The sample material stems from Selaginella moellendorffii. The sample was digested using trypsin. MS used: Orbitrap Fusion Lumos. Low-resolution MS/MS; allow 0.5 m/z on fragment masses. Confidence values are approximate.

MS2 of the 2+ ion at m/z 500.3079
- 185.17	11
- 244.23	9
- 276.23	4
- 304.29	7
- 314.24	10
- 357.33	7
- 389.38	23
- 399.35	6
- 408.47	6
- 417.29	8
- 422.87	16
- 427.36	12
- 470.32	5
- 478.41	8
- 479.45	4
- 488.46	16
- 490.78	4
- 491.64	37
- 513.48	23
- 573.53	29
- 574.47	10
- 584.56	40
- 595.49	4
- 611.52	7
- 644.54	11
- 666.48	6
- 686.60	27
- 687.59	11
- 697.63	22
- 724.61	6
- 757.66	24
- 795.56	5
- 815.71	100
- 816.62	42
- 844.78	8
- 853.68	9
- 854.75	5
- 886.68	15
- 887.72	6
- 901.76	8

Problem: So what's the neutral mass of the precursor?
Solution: It comes to 998.601 Da, via (m/z − 1.00728) × 2.

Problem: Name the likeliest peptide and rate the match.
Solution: LAELALLEK
Confidence in the match: 0.99

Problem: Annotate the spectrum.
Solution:
| m/z | ion |
|---|---|
| 276.23 | y2 |
| 389.38 | y3 |
| 573.53 | y5 |
| 686.60 | y6 |
| 815.71 | y7 |
| 408.47 | y7^2 |
| 886.68 | y8 |
| 185.17 | b2 |
| 314.24 | b3 |
| 427.36 | b4 |
| 611.52 | b6 |
| 724.61 | b7 |
| 853.68 | b8 |
| 491.64 | p-18^2 |
| 574.47 | y5 13C |
| 687.59 | y6 13C |
| 816.62 | y7 13C |
| 854.75 | b8 13C |
| 887.72 | y8 13C |

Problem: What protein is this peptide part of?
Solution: Elongation factor Ts (SELMODRAFT_60716, D8QTN3), residues 587 to 595; number of other genes with the same peptide: 1.

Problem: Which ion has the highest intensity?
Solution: You are looking at y7 at m/z 815.71, which corresponds to the last 7 residues (ELALLEK), charge 1+.

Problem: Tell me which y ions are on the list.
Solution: y2, y3, y5, y6, y7 and y8.